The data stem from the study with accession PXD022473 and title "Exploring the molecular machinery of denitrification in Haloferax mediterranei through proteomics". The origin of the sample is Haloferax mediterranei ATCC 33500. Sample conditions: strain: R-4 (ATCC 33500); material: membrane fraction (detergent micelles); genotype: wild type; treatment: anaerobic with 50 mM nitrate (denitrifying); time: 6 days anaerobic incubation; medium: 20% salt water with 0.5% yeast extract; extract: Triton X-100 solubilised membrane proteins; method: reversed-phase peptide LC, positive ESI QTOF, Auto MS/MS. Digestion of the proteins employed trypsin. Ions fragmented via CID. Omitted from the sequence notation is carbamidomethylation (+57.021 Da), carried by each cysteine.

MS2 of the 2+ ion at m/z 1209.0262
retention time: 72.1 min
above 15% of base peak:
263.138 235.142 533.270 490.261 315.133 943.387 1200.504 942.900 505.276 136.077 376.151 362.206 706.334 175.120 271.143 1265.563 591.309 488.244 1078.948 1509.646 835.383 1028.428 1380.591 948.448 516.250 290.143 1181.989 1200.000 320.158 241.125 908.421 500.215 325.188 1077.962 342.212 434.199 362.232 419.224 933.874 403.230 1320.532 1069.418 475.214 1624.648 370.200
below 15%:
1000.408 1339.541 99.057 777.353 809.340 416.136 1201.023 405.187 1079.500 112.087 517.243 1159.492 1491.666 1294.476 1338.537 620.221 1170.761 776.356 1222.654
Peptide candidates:
1) VYVGNPYDEDGEMLEDTSLDR | 99%
Modified residues: none | Theoretical neutral mass: 2416.0377 Da | Explained intensity: 70% | Cleavages seen: 18 of 20 | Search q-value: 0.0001 | Protein: Large ribosomal subunit protein uL13 (rpl13P, I3R8A4) | Location: 103-123 | Species: Haloferax mediterranei | Residues the ladder does not order: P6-Y7, G11-E12
What each peak is:
175.120  y1+
290.143  y2+
403.230  y3+
490.261  y4+
591.309  y5+
706.334  y6+
835.383  y7+
948.448  y8+
1079.500  y9+
1265.563  y11+
1380.591  y12+
1509.646  y13+
1624.648  y14+
942.900  y16++
1028.428  y18++
1077.962  y19++
1159.492  y20++
263.138  b2+
362.206  b3+
419.224  b4+
533.270  b5+
908.421  b8+
1338.537  b12+
933.874  y16-H2O++
516.250  b5-NH3+
776.356  b7-NH3+
1320.532  b12-H2O+
235.142  a2+
505.276  a5+
1200.000  prec-H2O++
1200.504  prec-NH3++
320.158  internal-YVG
376.151  internal-PYD
434.199  internal-YVGN
620.221  internal-PYDED
112.087  imm R-NH3
136.077  imm Y
1339.541  b12+ isotope